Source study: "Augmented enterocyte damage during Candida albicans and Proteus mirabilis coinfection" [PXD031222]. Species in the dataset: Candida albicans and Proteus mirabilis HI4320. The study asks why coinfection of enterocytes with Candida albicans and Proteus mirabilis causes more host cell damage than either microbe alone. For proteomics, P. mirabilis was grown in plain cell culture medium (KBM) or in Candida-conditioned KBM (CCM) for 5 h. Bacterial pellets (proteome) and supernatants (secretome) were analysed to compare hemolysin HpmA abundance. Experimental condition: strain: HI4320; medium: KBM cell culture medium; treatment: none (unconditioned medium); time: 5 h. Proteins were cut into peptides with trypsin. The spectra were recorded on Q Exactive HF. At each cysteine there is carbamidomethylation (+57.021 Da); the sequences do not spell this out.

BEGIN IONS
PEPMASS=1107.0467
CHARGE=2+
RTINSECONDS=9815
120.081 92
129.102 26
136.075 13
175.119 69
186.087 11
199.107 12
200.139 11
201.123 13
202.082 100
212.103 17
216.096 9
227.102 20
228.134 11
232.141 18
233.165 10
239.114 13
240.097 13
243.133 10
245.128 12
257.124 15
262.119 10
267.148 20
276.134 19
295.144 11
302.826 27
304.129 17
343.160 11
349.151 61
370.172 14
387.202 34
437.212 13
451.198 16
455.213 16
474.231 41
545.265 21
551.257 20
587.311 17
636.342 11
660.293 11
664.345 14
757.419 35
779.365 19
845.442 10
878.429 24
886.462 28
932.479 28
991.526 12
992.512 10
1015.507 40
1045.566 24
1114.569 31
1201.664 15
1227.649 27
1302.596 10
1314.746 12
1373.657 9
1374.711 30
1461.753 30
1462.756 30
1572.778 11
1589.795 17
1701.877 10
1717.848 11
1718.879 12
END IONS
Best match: SNFFQQSFLVEEGLLSPDR
Certainty: 50%
Other possibilities: SNFFQQSFLVEEGLISPDR (confidence 50%)
The sequence fits with Ile and with Leu.
Fragment assignments under the best match:
175.119: y1
387.202: y3
474.231: y4
587.311: y5
757.419: y7
886.462: y8
1015.507: y9
1114.569: y10
1227.649: y11
1374.711: y12
1461.753: y13
1589.795: y14
1717.848: y15
202.082: b2
349.151: b3
370.172: y3-NH3
1572.778: y14-NH3
201.123: internal-LS
216.096: internal-QS
257.124: internal-QQ
262.119: internal-NF
267.148: internal-FF-CO
276.134: internal-FQ
295.144: internal-FF
551.257: internal-FFQQ
120.081: Imm-F
1462.756: y13 isotope